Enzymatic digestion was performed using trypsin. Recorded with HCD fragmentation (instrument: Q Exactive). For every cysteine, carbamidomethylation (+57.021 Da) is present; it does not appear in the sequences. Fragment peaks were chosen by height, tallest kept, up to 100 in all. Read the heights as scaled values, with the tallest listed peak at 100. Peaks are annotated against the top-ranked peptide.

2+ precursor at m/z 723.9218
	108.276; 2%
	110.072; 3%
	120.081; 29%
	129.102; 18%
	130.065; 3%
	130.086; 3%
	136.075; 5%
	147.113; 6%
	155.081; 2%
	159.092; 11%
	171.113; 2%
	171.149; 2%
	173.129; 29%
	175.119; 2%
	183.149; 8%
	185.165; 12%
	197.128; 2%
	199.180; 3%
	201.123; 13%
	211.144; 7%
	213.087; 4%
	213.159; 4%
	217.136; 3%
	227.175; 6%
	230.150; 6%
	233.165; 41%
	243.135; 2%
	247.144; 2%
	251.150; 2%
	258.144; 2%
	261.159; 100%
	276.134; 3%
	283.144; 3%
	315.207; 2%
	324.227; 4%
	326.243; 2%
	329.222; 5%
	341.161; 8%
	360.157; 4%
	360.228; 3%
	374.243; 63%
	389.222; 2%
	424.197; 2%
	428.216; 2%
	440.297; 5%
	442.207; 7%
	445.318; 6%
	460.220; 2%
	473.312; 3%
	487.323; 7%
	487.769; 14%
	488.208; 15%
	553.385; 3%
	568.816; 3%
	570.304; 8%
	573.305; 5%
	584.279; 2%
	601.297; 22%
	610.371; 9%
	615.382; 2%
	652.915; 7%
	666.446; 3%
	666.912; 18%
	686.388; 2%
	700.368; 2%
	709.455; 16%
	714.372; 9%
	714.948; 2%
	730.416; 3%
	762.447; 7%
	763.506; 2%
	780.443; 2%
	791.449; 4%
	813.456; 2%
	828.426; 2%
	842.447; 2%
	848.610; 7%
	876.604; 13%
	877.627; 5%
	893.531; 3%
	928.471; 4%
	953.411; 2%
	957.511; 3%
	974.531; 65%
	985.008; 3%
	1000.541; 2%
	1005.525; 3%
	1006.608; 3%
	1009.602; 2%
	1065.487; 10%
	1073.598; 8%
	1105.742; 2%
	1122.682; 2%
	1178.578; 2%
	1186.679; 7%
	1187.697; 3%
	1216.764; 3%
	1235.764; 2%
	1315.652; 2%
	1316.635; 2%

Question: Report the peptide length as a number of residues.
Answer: Its length is 12 residues.

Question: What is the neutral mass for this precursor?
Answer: 1445.829 Da, found by subtracting 1.00728 from the m/z and multiplying the difference by 2.

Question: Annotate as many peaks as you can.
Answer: 147.113 (y1+ +K), 487.323 (y4+ +IIN), 615.382 (y5+ +Q), 762.447 (y6+ +F), 974.531 (y8+ +PD), 487.769 (y8++), 261.159 (b2+ +FL), 374.243 (b3+ +L), 473.312 (b4+ +V), 1073.598 (b9+), 1186.679 (b10+ +I), 129.102 (y1-H2O+), 130.086 (y1-NH3+), 957.511 (y8-NH3+), 233.165 (a2+), 445.318 (a4+), 185.165 (int LV-CO), 197.128 (int VP), 199.180 (int LL-CO), 213.087 (int PD), 213.159 (int LV), 227.175 (int LL), 276.134 (int FQ), 326.243 (int LLV), 360.157 (int PDF), 601.297 (int PDFQI), 120.081 (imm. F)

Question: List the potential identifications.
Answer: {"FLLVPDFQIINK": "99%"}

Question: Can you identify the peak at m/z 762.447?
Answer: The peak at m/z 762.447 comes from y6+, that is, the last 6 residues (FQIINK), charge 1+.

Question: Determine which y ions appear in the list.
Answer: y1, y4, y5, y6 and y8.

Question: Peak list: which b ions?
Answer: b2, b3, b4, b9 and b10.

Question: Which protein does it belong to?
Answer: Uncharacterized protein (PSYICH_LOCUS13671, A0A9P0D4P7), residues 200 to 211.